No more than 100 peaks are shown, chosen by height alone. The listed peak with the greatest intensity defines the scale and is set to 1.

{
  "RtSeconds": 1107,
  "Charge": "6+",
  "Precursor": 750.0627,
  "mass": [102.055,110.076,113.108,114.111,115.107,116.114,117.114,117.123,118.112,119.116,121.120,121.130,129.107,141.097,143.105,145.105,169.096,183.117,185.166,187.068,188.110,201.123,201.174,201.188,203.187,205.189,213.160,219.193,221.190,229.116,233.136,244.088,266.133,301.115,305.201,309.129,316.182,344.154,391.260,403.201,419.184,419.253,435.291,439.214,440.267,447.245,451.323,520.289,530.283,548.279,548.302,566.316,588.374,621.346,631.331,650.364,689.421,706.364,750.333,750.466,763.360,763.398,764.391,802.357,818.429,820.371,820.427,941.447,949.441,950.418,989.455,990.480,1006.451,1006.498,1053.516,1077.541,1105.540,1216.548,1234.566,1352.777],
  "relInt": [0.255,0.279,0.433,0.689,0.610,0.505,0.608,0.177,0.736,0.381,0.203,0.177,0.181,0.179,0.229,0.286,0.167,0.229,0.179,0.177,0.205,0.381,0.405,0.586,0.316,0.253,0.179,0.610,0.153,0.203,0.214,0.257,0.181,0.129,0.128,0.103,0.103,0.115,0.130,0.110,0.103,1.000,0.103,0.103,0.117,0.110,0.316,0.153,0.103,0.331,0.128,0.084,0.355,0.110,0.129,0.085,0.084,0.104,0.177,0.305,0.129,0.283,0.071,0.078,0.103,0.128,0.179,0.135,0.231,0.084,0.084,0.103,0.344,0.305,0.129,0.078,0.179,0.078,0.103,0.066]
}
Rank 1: (itraq8)-NETGGGEGVEVLVNEPYEK(itraq8)DDGEK(itraq8)GQYTHK(itraq8) (probable)
PTMs: an iTRAQ 8-plex tag on the N-terminus, an iTRAQ 8-plex tag on K19, an iTRAQ 8-plex tag on K24 and an iTRAQ 8-plex tag on K30; Molecular formula: C167[13C]28H308N50[15N]4O66; Mass error: +2.2 ppm; Intensity explained: 46%; Bonds covered: 11 of 29; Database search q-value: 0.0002; Neutral mass: 4494.333 Da
Peaks accounted for:
m/z 102.055: E immonium
m/z 113.108: reporter ion
m/z 114.111: reporter ion
m/z 115.107: reporter ion
m/z 116.114: reporter ion
m/z 117.114: reporter ion
m/z 118.112: reporter ion
m/z 119.116: reporter ion
m/z 121.120: reporter ion
m/z 301.115: int GGGE
m/z 391.260: a1
m/z 419.253: b1
m/z 451.323: y1
m/z 530.283: b2-H2O
m/z 548.302: b2
m/z 588.374: y2
m/z 621.346: a3
m/z 631.331: b3-H2O
m/z 689.421: y3
m/z 706.364: b4
m/z 763.398: b5
m/z 949.441: b7
m/z 989.455: b8-NH3
m/z 1006.451: b8
m/z 1077.541: a9
m/z 1105.540: b9
m/z 1216.548: b10-H2O
m/z 1234.566: b10

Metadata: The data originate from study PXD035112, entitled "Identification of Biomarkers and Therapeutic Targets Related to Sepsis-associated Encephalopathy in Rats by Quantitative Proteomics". Material from Rattus norvegicus was analysed. Whole brains (3 pooled per tube) lysed in SDS buffer, reduced, alkylated, trypsin digested, iTRAQ 8-plex labelled, high-pH reversed-phase fractionated into 12 fractions, nano-LC C18 with data-dependent acquisition on a TripleTOF 5600. The sample: strain: Sprague-Dawley; material: whole brain tissue; time: 24 h after surgery; mixed groups: cecal ligation and puncture sepsis and sham surgery. Proteins were cut into peptides with trypsin. Analysis was carried out on TripleTOF 5600.